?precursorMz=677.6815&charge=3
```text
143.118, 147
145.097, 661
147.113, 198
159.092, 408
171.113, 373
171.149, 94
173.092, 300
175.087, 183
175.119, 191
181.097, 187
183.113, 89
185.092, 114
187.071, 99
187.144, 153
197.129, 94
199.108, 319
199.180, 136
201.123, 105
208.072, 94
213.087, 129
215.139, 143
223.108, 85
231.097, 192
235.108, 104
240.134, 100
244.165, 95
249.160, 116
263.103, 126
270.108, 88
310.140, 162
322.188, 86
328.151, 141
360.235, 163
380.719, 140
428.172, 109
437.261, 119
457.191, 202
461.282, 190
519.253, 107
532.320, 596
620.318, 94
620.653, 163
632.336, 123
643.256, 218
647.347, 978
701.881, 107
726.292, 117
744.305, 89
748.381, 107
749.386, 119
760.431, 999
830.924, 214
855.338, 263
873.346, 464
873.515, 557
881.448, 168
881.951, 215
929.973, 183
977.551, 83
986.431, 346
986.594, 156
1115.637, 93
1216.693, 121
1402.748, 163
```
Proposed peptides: {"TAPTEEGETEIILDATGRK": 0.99}
Mods: none
Formula: C85H143N23O34
Monoisotopic mass: 2030.0168 Da
Bonds covered: 14 of 18
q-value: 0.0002
Protein match: YlxR domain-containing protein (RIL182_02126, C7GDK9)
Location: 29-47
Taxon: Roseburia intestinalis
Marked peaks: 145.097 is a(2); 147.113 is y(1); 171.113 is int PT-CO; 173.092 is b(2); 181.097 is int PT-H2O; 187.071 is int EG; 199.108 is int PT; 213.087 is int TE-H2O; 231.097 is int TE; 310.140 is int PTE-H2O; 328.151 is int PTE; 360.235 is y(3); 380.719 is y(7)++; 437.261 is y(8)++; 457.191 is int PTEE; 461.282 is y(4); 532.320 is y(5); 620.318 is y(17)+++; 620.653 is y(17)+++ 13C; 643.256 is int PTEEGE; 647.347 is y(6); 701.881 is y(13)++; 760.431 is y(7); 830.924 is y(15)++; 873.515 is y(8); 881.448 is y(16)++; 881.951 is y(16)++ 13C; 929.973 is y(17)++; 986.594 is y(9); 1115.637 is y(10); 1216.693 is y(11); 1402.748 is y(13)

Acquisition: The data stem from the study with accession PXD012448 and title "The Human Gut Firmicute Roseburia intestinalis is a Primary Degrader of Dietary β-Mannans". The sample is from Roseburia intestinalis L1-82. The sample: strain: L1-82; genome: PRJNA30005; medium: YCFA with 0.5% acetylated galactoglucomannan; time: mid-exponential phase. The protease here was trypsin. The instrument was Q Exactive, and the fragmentation method was HCD.